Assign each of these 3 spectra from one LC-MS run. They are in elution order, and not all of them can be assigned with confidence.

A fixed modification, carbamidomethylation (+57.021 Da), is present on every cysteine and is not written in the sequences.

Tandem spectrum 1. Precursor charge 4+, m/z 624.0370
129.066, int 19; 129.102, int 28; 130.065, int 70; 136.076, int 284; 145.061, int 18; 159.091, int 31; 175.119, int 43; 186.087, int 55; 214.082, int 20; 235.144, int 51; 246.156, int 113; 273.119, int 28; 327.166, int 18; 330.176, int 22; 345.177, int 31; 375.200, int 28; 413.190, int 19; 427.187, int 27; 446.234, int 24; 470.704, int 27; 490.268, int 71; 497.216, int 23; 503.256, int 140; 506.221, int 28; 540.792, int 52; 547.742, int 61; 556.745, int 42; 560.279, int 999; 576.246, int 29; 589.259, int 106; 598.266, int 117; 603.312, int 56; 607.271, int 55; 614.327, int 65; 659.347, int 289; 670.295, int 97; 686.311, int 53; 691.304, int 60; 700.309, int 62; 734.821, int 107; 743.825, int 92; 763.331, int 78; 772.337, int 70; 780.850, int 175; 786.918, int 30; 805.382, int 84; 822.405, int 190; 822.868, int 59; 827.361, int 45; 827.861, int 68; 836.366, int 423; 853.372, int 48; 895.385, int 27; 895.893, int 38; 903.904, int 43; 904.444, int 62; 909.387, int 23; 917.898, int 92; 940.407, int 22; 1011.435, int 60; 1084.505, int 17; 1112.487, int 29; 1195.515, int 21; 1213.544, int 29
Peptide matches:
  NNYRN[-17.0265]AHSATTWSGQYVGGAEAR, 25%
  N[-17.0265]NYRNAHSATTWSGQYVGGAEAR, 25%
  NN[-17.0265]YRNAHSATTWSGQYVGGAEAR, 25%
The fragments leave the site open.
Peak assignments under the best match:
129.066 → int GA
136.076 → imm(Y)
145.061 → int SG
159.091 → imm(W)
175.119 → y1
186.087 → int GQ
246.156 → y2
273.119 → int SGQ
330.176 → y7²⁺
375.200 → y3
427.187 → b7²⁺
446.234 → y4
470.704 → b8²⁺
497.216 → b9-H2O²⁺
503.256 → y5
506.221 → b9²⁺
547.742 → b10-H2O²⁺
556.745 → b10²⁺
560.279 → y6
598.266 → b11-H2O²⁺
607.271 → b11²⁺
659.347 → y7
691.304 → b12-H2O²⁺
700.309 → b12²⁺
734.821 → b13-H2O²⁺
743.825 → b13²⁺
763.331 → b14-H2O²⁺
772.337 → b14²⁺
805.382 → y8-NH3
822.405 → y8
827.361 → b15-H2O²⁺
827.861 → b15-NH3²⁺
836.366 → b15²⁺
853.372 → b7
909.387 → b16-NH3²⁺
917.898 → b16²⁺
940.407 → b8
1011.435 → b9
1112.487 → b10
1195.515 → b11-H2O
1213.544 → b11

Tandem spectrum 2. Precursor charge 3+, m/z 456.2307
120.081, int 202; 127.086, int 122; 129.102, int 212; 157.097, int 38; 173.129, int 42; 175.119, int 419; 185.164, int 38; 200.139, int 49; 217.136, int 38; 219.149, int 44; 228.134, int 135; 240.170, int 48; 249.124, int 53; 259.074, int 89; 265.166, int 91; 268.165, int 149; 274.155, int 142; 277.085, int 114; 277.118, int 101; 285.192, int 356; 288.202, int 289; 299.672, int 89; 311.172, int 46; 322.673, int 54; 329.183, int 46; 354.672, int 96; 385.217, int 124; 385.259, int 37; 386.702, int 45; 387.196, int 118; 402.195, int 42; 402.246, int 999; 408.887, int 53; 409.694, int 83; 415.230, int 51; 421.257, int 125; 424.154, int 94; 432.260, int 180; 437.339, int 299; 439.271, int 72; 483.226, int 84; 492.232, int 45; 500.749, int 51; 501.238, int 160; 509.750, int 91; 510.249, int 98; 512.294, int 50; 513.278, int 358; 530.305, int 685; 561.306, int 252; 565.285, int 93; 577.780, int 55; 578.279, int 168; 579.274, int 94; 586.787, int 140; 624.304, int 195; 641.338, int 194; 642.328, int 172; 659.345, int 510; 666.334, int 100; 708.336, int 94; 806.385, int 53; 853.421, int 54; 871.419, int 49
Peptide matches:
  [+43.0058]-IKFEM[+15.9949]EQNLR, 65%
  IK[+43.0058]FEM[+15.9949]EQNLR, 20%
The fragments leave the site open.
Peak assignments under the best match:
120.081 → imm(F)
129.102 → a1
157.097 → b1
175.119 → y1
200.139 → int NL-CO
228.134 → int NL
249.124 → int FE-CO
259.074 → int EM[+15.9949]-H2O
268.165 → b2-NH3
277.085 → int EM[+15.9949]
277.118 → int FE
285.192 → b2
288.202 → y2
354.672 → b5²⁺
385.217 → y3-NH3
402.246 → y3
415.230 → b3-NH3
424.154 → int FEM[+15.9949]
432.260 → b3
483.226 → b7²⁺
512.294 → y4-H2O
513.278 → y4-NH3
530.305 → y4
561.306 → b4
641.338 → y5-H2O
642.328 → y5-NH3
659.345 → y5
708.336 → b5
806.385 → y6

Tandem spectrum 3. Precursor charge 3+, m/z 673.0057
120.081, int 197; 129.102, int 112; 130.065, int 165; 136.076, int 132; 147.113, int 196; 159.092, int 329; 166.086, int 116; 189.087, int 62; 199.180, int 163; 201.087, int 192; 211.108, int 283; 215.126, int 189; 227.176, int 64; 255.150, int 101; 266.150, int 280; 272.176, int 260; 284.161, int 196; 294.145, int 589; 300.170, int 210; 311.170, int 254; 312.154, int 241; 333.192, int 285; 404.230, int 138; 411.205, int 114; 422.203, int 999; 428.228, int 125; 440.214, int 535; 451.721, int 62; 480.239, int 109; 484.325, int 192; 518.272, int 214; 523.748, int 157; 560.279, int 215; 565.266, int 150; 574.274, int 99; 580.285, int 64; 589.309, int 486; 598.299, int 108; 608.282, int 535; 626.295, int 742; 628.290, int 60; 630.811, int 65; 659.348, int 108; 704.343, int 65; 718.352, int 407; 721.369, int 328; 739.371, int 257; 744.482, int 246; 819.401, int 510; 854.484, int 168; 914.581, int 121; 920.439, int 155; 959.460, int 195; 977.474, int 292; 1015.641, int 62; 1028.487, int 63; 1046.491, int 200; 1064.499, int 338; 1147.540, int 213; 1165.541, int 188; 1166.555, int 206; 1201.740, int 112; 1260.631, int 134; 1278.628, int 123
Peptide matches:
  IN[-17.0265]TQWLLTSGTTEANAWK, 70%
Peak assignments:
129.102 → y1-H2O
147.113 → y1
159.092 → imm(W)
189.087 → int TS
199.180 → int LL-CO
201.087 → int EA
211.108 → b2
227.176 → int LL
272.176 → int WL-CO
284.161 → a3
294.145 → b3-H2O
300.170 → int WL
312.154 → b3
333.192 → y2
404.230 → y3
422.203 → b4-H2O
428.228 → int QWL
440.214 → b4
451.721 → y8-H2O²⁺
480.239 → y9-H2O²⁺
518.272 → y4
523.748 → y10-H2O²⁺
574.274 → y11-H2O²⁺
589.309 → y5
598.299 → a5
608.282 → b5-H2O
626.295 → b5
630.811 → y12-H2O²⁺
718.352 → y6
721.369 → b6-H2O
739.371 → b6
819.401 → y7
920.439 → y8
959.460 → y9-H2O
977.474 → y9
1046.491 → y10-H2O
1064.499 → y10
1147.540 → y11-H2O
1165.541 → y11
1260.631 → y12-H2O
1278.628 → y12

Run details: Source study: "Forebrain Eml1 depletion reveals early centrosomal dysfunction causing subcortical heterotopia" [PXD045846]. Source species: Mus musculus. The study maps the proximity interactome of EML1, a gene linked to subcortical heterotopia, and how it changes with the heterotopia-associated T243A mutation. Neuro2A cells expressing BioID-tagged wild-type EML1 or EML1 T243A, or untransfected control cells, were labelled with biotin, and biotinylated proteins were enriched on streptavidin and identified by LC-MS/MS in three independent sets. The sample: strain: Neuro2A; material: cells; genotype: BioID-EML1 wild type; treatment: biotin; dose: 0.05 mM; extract: streptavidin pull-down of biotinylated proteins. Digestion enzyme: trypsin. Instrument: Q Exactive (fragmentation by HCD).